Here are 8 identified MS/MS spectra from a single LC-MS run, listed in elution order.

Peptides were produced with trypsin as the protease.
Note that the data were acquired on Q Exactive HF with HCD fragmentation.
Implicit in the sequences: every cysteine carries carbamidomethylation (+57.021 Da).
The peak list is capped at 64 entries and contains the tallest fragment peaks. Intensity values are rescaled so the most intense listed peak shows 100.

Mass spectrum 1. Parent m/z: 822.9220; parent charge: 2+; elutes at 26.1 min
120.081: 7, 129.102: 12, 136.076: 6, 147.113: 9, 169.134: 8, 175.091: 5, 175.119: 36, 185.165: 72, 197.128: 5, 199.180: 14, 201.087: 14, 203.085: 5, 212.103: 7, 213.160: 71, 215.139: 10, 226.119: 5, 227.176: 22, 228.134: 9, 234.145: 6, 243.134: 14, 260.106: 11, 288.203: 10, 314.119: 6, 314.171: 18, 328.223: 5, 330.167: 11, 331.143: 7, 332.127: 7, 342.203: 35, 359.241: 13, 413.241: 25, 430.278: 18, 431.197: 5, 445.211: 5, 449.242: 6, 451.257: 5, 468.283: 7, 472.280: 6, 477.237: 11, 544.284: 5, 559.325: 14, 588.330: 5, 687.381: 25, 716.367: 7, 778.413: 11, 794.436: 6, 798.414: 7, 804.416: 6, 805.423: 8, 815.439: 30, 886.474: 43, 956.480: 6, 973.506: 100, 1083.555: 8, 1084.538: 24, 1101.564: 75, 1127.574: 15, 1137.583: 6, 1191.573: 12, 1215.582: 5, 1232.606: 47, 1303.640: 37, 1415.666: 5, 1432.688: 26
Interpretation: VLEAMQSAQQEAALR
Est. probability: 0.99
Other candidates: none found
Bond coverage: 13 of 14
Assignments:
120.081: 7 [unknown], 129.102: 12 [unknown], 136.076: 6 [unknown], 147.113: 9 [unknown], 169.134: 8 [unknown], 175.091: 5 [internal AM-CO], 175.119: 36 [y1], 185.165: 72 [a2], 197.128: 5 [unknown], 199.180: 14 [unknown], 201.087: 14 [internal EA], 203.085: 5 [internal AM], 212.103: 7 [unknown], 213.160: 71 [b2], 215.139: 10 [internal LE-CO], 226.119: 5 [unknown], 227.176: 22 [unknown], 228.134: 9 [unknown], 234.145: 6 [unknown], 243.134: 14 [internal LE], 260.106: 11 [internal MQ], 288.203: 10 [y2], 314.119: 6 [internal EAM-H2O], 314.171: 18 [internal LEA], 328.223: 5 [unknown], 330.167: 11 [unknown], 331.143: 7 [internal AMQ], 332.127: 7 [internal EAM], 342.203: 35 [b3], 359.241: 13 [y3], 413.241: 25 [b4], 430.278: 18 [y4], 431.197: 5 [unknown], 445.211: 5 [internal LEAM], 449.242: 6 [unknown], 451.257: 5 [unknown], 468.283: 7 [unknown], 472.280: 6 [unknown], 477.237: 11 [unknown], 544.284: 5 [b5], 559.325: 14 [y5], 588.330: 5 [unknown], 687.381: 25 [y6], 716.367: 7 [unknown], 778.413: 11 [unknown], 794.436: 6 [unknown], 798.414: 7 [y7-NH3], 804.416: 6 [unknown], 805.423: 8 [unknown], 815.439: 30 [y7], 886.474: 43 [y8], 956.480: 6 [y9-NH3], 973.506: 100 [y9], 1083.555: 8 [y10-H2O], 1084.538: 24 [y10-NH3], 1101.564: 75 [y10], 1127.574: 15 [unknown], 1137.583: 6 [unknown], 1191.573: 12 [unknown], 1215.582: 5 [b11], 1232.606: 47 [y11], 1303.640: 37 [y12], 1415.666: 5 [y13-NH3], 1432.688: 26 [y13]

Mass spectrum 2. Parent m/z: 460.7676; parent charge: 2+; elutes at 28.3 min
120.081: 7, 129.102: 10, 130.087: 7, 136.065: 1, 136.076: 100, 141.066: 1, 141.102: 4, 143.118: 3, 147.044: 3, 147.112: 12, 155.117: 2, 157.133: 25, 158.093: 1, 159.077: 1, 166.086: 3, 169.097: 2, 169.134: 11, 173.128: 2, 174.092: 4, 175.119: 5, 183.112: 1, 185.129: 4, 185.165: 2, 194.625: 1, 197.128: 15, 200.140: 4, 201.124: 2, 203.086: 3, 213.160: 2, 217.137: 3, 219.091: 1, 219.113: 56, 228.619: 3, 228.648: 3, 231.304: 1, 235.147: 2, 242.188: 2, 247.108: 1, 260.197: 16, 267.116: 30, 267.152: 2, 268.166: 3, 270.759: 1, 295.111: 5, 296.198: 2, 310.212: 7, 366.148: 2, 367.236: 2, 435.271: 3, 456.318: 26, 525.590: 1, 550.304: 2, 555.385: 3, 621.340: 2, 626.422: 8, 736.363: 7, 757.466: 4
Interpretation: YMAVPVIK
Est. probability: 0.99
Other candidates: none found
Bond coverage: 6 of 7
Assignments:
120.081: 7 [unknown], 129.102: 10 [y1-H2O], 130.087: 7 [y1-NH3], 136.065: 1 [unknown], 136.076: 100 [immonium Y], 141.066: 1 [unknown], 141.102: 4 [unknown], 143.118: 3 [unknown], 147.044: 3 [unknown], 147.112: 12 [y1], 155.117: 2 [unknown], 157.133: 25 [unknown], 158.093: 1 [unknown], 159.077: 1 [unknown], 166.086: 3 [unknown], 169.097: 2 [unknown], 169.134: 11 [internal VP-CO], 173.128: 2 [unknown], 174.092: 4 [unknown], 175.119: 5 [unknown], 183.112: 1 [unknown], 185.129: 4 [unknown], 185.165: 2 [internal VI-CO], 194.625: 1 [unknown], 197.128: 15 [internal VP], 200.140: 4 [unknown], 201.124: 2 [unknown], 203.086: 3 [internal MA], 213.160: 2 [internal VI], 217.137: 3 [unknown], 219.091: 1 [unknown], 219.113: 56 [unknown], 228.619: 3 [unknown], 228.648: 3 [unknown], 231.304: 1 [unknown], 235.147: 2 [unknown], 242.188: 2 [y2-H2O], 247.108: 1 [unknown], 260.197: 16 [y2], 267.116: 30 [a2], 267.152: 2 [unknown], 268.166: 3 [internal AVP], 270.759: 1 [unknown], 295.111: 5 [b2], 296.198: 2 [internal VPV], 310.212: 7 [internal PVI], 366.148: 2 [b3], 367.236: 2 [internal AVPV], 435.271: 3 [unknown], 456.318: 26 [y4], 525.590: 1 [unknown], 550.304: 2 [unknown], 555.385: 3 [y5], 621.340: 2 [unknown], 626.422: 8 [y6], 736.363: 7 [unknown], 757.466: 4 [y7]

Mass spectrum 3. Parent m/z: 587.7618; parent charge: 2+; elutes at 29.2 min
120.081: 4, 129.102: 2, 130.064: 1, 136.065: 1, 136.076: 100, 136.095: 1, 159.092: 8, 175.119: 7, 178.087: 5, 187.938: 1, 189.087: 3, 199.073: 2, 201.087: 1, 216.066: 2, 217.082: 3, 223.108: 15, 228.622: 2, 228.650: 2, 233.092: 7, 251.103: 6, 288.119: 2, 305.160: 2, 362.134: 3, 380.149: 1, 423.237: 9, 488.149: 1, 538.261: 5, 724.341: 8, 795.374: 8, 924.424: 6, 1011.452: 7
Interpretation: YSEAWDTFR
Est. probability: 0.99
Other candidates: none found
Bond coverage: 7 of 8
Assignments:
120.081: 4 [immonium F], 129.102: 2 [unknown], 130.064: 1 [unknown], 136.065: 1 [unknown], 136.076: 100 [immonium Y], 136.095: 1 [unknown], 159.092: 8 [immonium W], 175.119: 7 [y1], 178.087: 5 [unknown], 187.938: 1 [unknown], 189.087: 3 [internal SE-CO], 199.073: 2 [internal SE-H2O], 201.087: 1 [internal EA], 216.066: 2 [unknown], 217.082: 3 [internal SE], 223.108: 15 [a2], 228.622: 2 [unknown], 228.650: 2 [unknown], 233.092: 7 [b2-H2O], 251.103: 6 [b2], 288.119: 2 [internal SEA], 305.160: 2 [y2-NH3], 362.134: 3 [b3-H2O], 380.149: 1 [b3], 423.237: 9 [y3], 488.149: 1 [unknown], 538.261: 5 [y4], 724.341: 8 [y5], 795.374: 8 [y6], 924.424: 6 [y7], 1011.452: 7 [y8]

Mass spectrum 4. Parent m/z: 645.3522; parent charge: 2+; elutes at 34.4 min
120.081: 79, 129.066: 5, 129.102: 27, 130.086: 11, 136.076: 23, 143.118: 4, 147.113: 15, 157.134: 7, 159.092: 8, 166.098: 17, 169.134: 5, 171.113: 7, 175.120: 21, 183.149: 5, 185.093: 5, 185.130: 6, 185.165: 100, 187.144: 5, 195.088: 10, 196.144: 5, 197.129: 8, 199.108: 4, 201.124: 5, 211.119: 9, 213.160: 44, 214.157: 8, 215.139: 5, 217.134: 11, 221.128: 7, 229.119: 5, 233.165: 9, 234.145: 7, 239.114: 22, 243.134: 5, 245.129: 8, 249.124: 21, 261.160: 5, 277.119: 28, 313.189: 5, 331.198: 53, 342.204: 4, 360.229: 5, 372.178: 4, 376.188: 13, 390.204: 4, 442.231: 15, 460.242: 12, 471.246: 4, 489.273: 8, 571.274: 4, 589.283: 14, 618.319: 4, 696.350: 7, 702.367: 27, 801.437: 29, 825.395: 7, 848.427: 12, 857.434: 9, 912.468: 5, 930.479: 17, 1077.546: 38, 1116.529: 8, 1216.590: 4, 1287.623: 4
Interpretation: VIFEVLEEPSK
Est. probability: 0.99
Other candidates: none found
Bond coverage: 9 of 10
Assignments:
120.081: 79 [immonium F], 129.066: 5 [unknown], 129.102: 27 [y1-H2O], 130.086: 11 [y1-NH3], 136.076: 23 [unknown], 143.118: 4 [unknown], 147.113: 15 [y1], 157.134: 7 [unknown], 159.092: 8 [unknown], 166.098: 17 [unknown], 169.134: 5 [unknown], 171.113: 7 [unknown], 175.120: 21 [unknown], 183.149: 5 [unknown], 185.093: 5 [internal PS], 185.130: 6 [unknown], 185.165: 100 [a2], 187.144: 5 [unknown], 195.088: 10 [unknown], 196.144: 5 [unknown], 197.129: 8 [unknown], 199.108: 4 [unknown], 201.124: 5 [internal EV-CO], 211.119: 9 [unknown], 213.160: 44 [b2], 214.157: 8 [unknown], 215.139: 5 [internal LE-CO], 217.134: 11 [unknown], 221.128: 7 [unknown], 229.119: 5 [internal EV], 233.165: 9 [internal IF-CO], 234.145: 7 [y2], 239.114: 22 [unknown], 243.134: 5 [internal LE], 245.129: 8 [unknown], 249.124: 21 [internal FE-CO], 261.160: 5 [internal IF], 277.119: 28 [internal FE], 313.189: 5 [y3-H2O], 331.198: 53 [y3], 342.204: 4 [internal EVL], 360.229: 5 [b3], 372.178: 4 [internal LEE], 376.188: 13 [internal FEV], 390.204: 4 [internal IFE], 442.231: 15 [y4-H2O], 460.242: 12 [y4], 471.246: 4 [internal EVLE], 489.273: 8 [b4], 571.274: 4 [y5-H2O], 589.283: 14 [y5], 618.319: 4 [unknown], 696.350: 7 [unknown], 702.367: 27 [y6], 801.437: 29 [y7], 825.395: 7 [unknown], 848.427: 12 [unknown], 857.434: 9 [unknown], 912.468: 5 [y8-H2O], 930.479: 17 [y8], 1077.546: 38 [y9], 1116.529: 8 [unknown], 1216.590: 4 [unknown], 1287.623: 4 [unknown]

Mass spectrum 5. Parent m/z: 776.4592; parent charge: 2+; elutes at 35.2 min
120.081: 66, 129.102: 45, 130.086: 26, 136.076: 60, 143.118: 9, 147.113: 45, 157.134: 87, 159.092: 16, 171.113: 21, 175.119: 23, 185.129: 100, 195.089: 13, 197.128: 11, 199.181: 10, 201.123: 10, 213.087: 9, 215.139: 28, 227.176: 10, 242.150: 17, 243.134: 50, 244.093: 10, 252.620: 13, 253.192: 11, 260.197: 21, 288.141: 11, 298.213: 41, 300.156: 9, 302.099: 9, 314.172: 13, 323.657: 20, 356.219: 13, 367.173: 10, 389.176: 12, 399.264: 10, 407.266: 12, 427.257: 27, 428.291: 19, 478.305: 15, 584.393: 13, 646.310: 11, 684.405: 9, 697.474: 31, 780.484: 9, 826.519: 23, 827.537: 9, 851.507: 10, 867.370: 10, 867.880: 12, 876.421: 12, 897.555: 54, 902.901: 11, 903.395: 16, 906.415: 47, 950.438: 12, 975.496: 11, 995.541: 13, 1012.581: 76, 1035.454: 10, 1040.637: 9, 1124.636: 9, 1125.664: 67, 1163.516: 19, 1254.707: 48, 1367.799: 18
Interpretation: ALLELDAELRPALK
Est. probability: 0.99
Other candidates: none found
Bond coverage: 11 of 13
Assignments:
120.081: 66 [unknown], 129.102: 45 [y1-H2O], 130.086: 26 [y1-NH3], 136.076: 60 [unknown], 143.118: 9 [unknown], 147.113: 45 [y1], 157.134: 87 [a2], 159.092: 16 [unknown], 171.113: 21 [unknown], 175.119: 23 [unknown], 185.129: 100 [b2], 195.089: 13 [unknown], 197.128: 11 [unknown], 199.181: 10 [internal LL-CO], 201.123: 10 [unknown], 213.087: 9 [unknown], 215.139: 28 [internal LE-CO], 227.176: 10 [internal LL], 242.150: 17 [unknown], 243.134: 50 [internal LE], 244.093: 10 [unknown], 252.620: 13 [unknown], 253.192: 11 [unknown], 260.197: 21 [y2], 288.141: 11 [unknown], 298.213: 41 [b3], 300.156: 9 [internal LDA], 302.099: 9 [unknown], 314.172: 13 [internal AEL], 323.657: 20 [unknown], 356.219: 13 [internal LLE], 367.173: 10 [unknown], 389.176: 12 [unknown], 399.264: 10 [a4], 407.266: 12 [unknown], 427.257: 27 [b4], 428.291: 19 [y4], 478.305: 15 [unknown], 584.393: 13 [y5], 646.310: 11 [unknown], 684.405: 9 [y12(2+)], 697.474: 31 [y6], 780.484: 9 [unknown], 826.519: 23 [y7], 827.537: 9 [unknown], 851.507: 10 [unknown], 867.370: 10 [unknown], 867.880: 12 [unknown], 876.421: 12 [unknown], 897.555: 54 [y8], 902.901: 11 [unknown], 903.395: 16 [unknown], 906.415: 47 [unknown], 950.438: 12 [unknown], 975.496: 11 [unknown], 995.541: 13 [y9-NH3], 1012.581: 76 [y9], 1035.454: 10 [unknown], 1040.637: 9 [unknown], 1124.636: 9 [b10], 1125.664: 67 [y10], 1163.516: 19 [unknown], 1254.707: 48 [y11], 1367.799: 18 [y12]

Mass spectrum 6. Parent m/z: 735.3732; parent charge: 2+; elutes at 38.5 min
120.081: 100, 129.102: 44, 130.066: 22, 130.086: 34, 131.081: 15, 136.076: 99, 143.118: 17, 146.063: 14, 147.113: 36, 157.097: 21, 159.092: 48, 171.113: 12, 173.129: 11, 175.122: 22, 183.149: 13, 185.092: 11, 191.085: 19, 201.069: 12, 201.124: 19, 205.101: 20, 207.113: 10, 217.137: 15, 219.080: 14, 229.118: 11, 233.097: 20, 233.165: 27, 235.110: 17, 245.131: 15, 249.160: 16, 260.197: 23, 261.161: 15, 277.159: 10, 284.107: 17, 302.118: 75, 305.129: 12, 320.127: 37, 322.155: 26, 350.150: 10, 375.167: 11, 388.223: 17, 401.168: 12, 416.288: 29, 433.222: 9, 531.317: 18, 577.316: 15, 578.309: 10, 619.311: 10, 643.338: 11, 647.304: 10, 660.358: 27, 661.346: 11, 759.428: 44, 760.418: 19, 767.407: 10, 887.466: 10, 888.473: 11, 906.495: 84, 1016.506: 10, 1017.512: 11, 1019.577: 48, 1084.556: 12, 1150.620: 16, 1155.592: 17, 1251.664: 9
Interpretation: MSTMLFVEDGVIK
Est. probability: 0.99
Other candidates: none found
Bond coverage: 10 of 12
Assignments:
120.081: 100 [immonium F], 129.102: 44 [y1-H2O], 130.066: 22 [unknown], 130.086: 34 [y1-NH3], 131.081: 15 [unknown], 136.076: 99 [unknown], 143.118: 17 [unknown], 146.063: 14 [unknown], 147.113: 36 [y1], 157.097: 21 [internal GV], 159.092: 48 [unknown], 171.113: 12 [unknown], 173.129: 11 [unknown], 175.122: 22 [unknown], 183.149: 13 [unknown], 185.092: 11 [unknown], 191.085: 19 [a2], 201.069: 12 [b2-H2O], 201.124: 19 [internal VE-CO], 205.101: 20 [internal TM-CO], 207.113: 10 [unknown], 217.137: 15 [internal ML-CO], 219.080: 14 [b2], 229.118: 11 [internal VE], 233.097: 20 [internal TM], 233.165: 27 [internal LF-CO], 235.110: 17 [unknown], 245.131: 15 [internal ML], 249.160: 16 [unknown], 260.197: 23 [y2], 261.161: 15 [internal LF], 277.159: 10 [unknown], 284.107: 17 [unknown], 302.118: 75 [b3-H2O], 305.129: 12 [unknown], 320.127: 37 [b3], 322.155: 26 [unknown], 350.150: 10 [unknown], 375.167: 11 [unknown], 388.223: 17 [unknown], 401.168: 12 [internal VEDG], 416.288: 29 [y4], 433.222: 9 [unknown], 531.317: 18 [y5], 577.316: 15 [unknown], 578.309: 10 [unknown], 619.311: 10 [unknown], 643.338: 11 [unknown], 647.304: 10 [unknown], 660.358: 27 [y6], 661.346: 11 [y12-NH3(2+)], 759.428: 44 [y7], 760.418: 19 [unknown], 767.407: 10 [unknown], 887.466: 10 [unknown], 888.473: 11 [unknown], 906.495: 84 [y8], 1016.506: 10 [unknown], 1017.512: 11 [unknown], 1019.577: 48 [y9], 1084.556: 12 [unknown], 1150.620: 16 [y10], 1155.592: 17 [unknown], 1251.664: 9 [y11]

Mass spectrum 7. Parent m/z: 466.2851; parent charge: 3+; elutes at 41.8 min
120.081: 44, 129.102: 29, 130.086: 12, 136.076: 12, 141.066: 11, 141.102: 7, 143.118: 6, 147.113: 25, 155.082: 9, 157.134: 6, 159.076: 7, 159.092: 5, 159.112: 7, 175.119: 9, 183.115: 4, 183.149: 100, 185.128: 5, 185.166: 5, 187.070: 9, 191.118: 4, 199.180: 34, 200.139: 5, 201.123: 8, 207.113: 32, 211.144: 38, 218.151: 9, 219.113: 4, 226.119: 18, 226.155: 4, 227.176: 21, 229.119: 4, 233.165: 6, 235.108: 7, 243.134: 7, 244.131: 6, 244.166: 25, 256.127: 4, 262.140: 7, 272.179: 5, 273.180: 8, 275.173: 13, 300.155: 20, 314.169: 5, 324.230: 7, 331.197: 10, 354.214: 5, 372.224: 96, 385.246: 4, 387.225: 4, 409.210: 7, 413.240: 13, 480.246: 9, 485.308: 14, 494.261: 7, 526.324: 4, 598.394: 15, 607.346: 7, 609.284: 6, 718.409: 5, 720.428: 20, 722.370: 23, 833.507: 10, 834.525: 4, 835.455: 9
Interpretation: ADLLISSVLIPGAK
Est. probability: 0.99
Other candidates: none found
Bond coverage: 10 of 13
Assignments:
120.081: 44 [unknown], 129.102: 29 [y1-H2O], 130.086: 12 [y1-NH3], 136.076: 12 [unknown], 141.066: 11 [unknown], 141.102: 7 [unknown], 143.118: 6 [unknown], 147.113: 25 [y1], 155.082: 9 [unknown], 157.134: 6 [unknown], 159.076: 7 [a2], 159.092: 5 [unknown], 159.112: 7 [unknown], 175.119: 9 [unknown], 183.115: 4 [unknown], 183.149: 100 [unknown], 185.128: 5 [unknown], 185.166: 5 [unknown], 187.070: 9 [b2], 191.118: 4 [unknown], 199.180: 34 [unknown], 200.139: 5 [y2-H2O], 201.123: 8 [y2-NH3], 207.113: 32 [unknown], 211.144: 38 [unknown], 218.151: 9 [y2], 219.113: 4 [unknown], 226.119: 18 [internal PGA], 226.155: 4 [unknown], 227.176: 21 [unknown], 229.119: 4 [unknown], 233.165: 6 [unknown], 235.108: 7 [unknown], 243.134: 7 [unknown], 244.131: 6 [unknown], 244.166: 25 [unknown], 256.127: 4 [unknown], 262.140: 7 [unknown], 272.179: 5 [unknown], 273.180: 8 [unknown], 275.173: 13 [y3], 300.155: 20 [b3], 314.169: 5 [unknown], 324.230: 7 [internal LIP], 331.197: 10 [unknown], 354.214: 5 [y4-H2O], 372.224: 96 [y4], 385.246: 4 [a4], 387.225: 4 [internal ISSV], 409.210: 7 [unknown], 413.240: 13 [b4], 480.246: 9 [unknown], 485.308: 14 [y5], 494.261: 7 [unknown], 526.324: 4 [b5], 598.394: 15 [y6], 607.346: 7 [unknown], 609.284: 6 [unknown], 718.409: 5 [unknown], 720.428: 20 [unknown], 722.370: 23 [unknown], 833.507: 10 [unknown], 834.525: 4 [unknown], 835.455: 9 [unknown]

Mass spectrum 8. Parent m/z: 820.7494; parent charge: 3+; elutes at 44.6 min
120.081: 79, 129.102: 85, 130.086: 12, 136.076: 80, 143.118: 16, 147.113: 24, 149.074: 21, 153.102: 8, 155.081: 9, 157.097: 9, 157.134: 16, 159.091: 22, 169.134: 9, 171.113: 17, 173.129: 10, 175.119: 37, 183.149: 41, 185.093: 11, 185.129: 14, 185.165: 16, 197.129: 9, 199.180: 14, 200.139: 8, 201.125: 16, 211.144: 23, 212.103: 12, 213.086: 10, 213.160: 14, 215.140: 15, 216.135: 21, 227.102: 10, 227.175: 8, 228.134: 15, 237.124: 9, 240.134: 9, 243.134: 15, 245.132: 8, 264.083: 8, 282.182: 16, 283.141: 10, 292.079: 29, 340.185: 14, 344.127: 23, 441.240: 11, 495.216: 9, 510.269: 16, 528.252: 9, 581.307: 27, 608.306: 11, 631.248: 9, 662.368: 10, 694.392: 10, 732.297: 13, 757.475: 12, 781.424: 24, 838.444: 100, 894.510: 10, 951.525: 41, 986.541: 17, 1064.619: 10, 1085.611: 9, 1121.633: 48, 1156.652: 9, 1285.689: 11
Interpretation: MCPIETPEGPNIGLIGSLATYAR
Est. probability: 0.99
Other candidates: none found
Bond coverage: 10 of 22
Assignments:
120.081: 79 [unknown], 129.102: 85 [unknown], 130.086: 12 [unknown], 136.076: 80 [immonium Y], 143.118: 16 [unknown], 147.113: 24 [unknown], 149.074: 21 [unknown], 153.102: 8 [unknown], 155.081: 9 [unknown], 157.097: 9 [unknown], 157.134: 16 [unknown], 159.091: 22 [unknown], 169.134: 9 [unknown], 171.113: 17 [unknown], 173.129: 10 [unknown], 175.119: 37 [y1], 183.149: 41 [unknown], 185.093: 11 [unknown], 185.129: 14 [unknown], 185.165: 16 [unknown], 197.129: 9 [unknown], 199.180: 14 [unknown], 200.139: 8 [unknown], 201.125: 16 [unknown], 211.144: 23 [unknown], 212.103: 12 [unknown], 213.086: 10 [unknown], 213.160: 14 [unknown], 215.140: 15 [unknown], 216.135: 21 [unknown], 227.102: 10 [unknown], 227.175: 8 [unknown], 228.134: 15 [unknown], 237.124: 9 [unknown], 240.134: 9 [unknown], 243.134: 15 [unknown], 245.132: 8 [unknown], 264.083: 8 [a2], 282.182: 16 [unknown], 283.141: 10 [unknown], 292.079: 29 [b2], 340.185: 14 [internal PIE], 344.127: 23 [unknown], 441.240: 11 [unknown], 495.216: 9 [unknown], 510.269: 16 [y4], 528.252: 9 [unknown], 581.307: 27 [y5], 608.306: 11 [internal PEGPNI], 631.248: 9 [unknown], 662.368: 10 [unknown], 694.392: 10 [y6], 732.297: 13 [unknown], 757.475: 12 [unknown], 781.424: 24 [y7], 838.444: 100 [y8], 894.510: 10 [unknown], 951.525: 41 [y9], 986.541: 17 [unknown], 1064.619: 10 [y10], 1085.611: 9 [unknown], 1121.633: 48 [y11], 1156.652: 9 [unknown], 1285.689: 11 [unknown]